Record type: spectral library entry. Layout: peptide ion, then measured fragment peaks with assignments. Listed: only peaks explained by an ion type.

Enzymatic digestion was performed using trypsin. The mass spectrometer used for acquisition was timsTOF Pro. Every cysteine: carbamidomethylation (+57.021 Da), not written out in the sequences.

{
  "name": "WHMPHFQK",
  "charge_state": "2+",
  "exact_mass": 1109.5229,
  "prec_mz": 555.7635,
  "mz": [324.137, 418.685, 455.184, 462.731, 482.712, 559.293, 656.343, 787.387],
  "I": [41, 31, 35, 30, 62, 69, 57, 100],
  "ion": ["b2", "b6^2+", "b3", "y7^2+", "b7^2+", "y4", "y5", "y6"]
}
Estimated probability: 0.99

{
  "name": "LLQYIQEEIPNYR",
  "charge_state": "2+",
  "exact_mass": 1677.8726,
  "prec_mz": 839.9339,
  "mz": [355.232, 405.210, 515.745, 518.292, 549.269, 631.379, 662.354, 717.844, 726.851, 791.395, 831.419, 888.475, 920.430, 1000.484, 1017.511, 1030.474, 1048.492, 1161.583, 1162.587],
  "I": [16, 8, 5, 21, 100, 8, 26, 13, 8, 15, 9, 10, 24, 5, 26, 5, 29, 9, 12],
  "ion": ["b3", "internal LQY", "y8-18^2+", "b4", "y4", "b5", "y5", "y11-18^2+", "y11^2+", "y6", "precursor-17^2+", "b7", "y7", "b8-17", "b8", "y8-18", "y8", "y9", "y9 isotope"]
}
Estimated probability: 0.99

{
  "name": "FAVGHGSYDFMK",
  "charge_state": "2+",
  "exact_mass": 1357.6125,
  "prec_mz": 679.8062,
  "mz": [278.150, 467.703, 484.262, 492.712, 512.254, 521.221, 540.235, 570.753, 606.276, 606.777, 670.805, 703.311, 790.350, 791.377, 819.369, 829.336, 847.359, 934.399, 984.413, 1041.438, 1081.461, 1140.515, 1194.498],
  "I": [14, 18, 26, 41, 15, 62, 15, 37, 20, 28, 29, 14, 8, 9, 15, 11, 100, 62, 33, 88, 50, 25, 8],
  "ion": ["y2", "b9^2+", "a5", "y8^2+", "b5", "y9^2+", "y4", "y10^2+", "y11^2+", "y11^2+ isotope", "precursor-18^2+", "y5", "y6", "a8", "b8", "y7-18", "y7", "b9", "y8", "y9", "b10", "y10", "b11-18"]
}
Estimated probability: 0.99